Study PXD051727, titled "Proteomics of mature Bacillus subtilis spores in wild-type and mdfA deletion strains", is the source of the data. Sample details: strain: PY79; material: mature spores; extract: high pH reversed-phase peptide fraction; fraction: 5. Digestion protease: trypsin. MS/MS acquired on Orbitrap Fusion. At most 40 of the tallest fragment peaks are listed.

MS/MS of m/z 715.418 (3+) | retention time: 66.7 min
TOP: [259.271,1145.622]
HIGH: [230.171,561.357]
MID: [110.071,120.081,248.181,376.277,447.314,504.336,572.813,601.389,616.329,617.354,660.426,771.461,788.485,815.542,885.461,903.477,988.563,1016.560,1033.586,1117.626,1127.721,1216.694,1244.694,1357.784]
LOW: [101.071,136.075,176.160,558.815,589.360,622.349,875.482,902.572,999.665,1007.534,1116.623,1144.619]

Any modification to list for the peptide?
Yes - a TMT 6/10/11-plex tag on the N-terminus and a TMT 6/10/11-plex tag on K16.

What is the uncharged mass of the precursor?
2143.232 Da. Working: subtract the proton mass 1.00728 from the m/z, then multiply by 3.

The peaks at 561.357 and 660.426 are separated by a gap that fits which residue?
The separation is 99.069, consistent with valine (V) at residue mass 99.068.

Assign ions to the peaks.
{"y1": 376.277, "y2": 447.314, "y3": 504.336, "y4": 561.357, "y5": 660.426, "y6": 788.485, "b3": 616.329, "b6": 903.477, "b7": 1016.560, "b8": 1144.619, "b8^2": 572.813, "b9^2": 622.349, "y6-17": 771.461, "b6-18": 885.461, "a6": 875.482, "a7": 988.563, "a8": 1116.623, "immonium Q": 101.071, "cleaved tag": 230.171}

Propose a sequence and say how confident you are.
(+229.16)-RDDLSSLQVLQVGGAK(+229.16) (0.99)

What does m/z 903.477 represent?
mz=903.477; ion=b6; description=the first 6 residues (RDDLSS), charge 1+

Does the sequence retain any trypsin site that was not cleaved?
Missed cleavage count: 1; located after R1.

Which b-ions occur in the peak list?
b3, b6, b7, b8 and b9.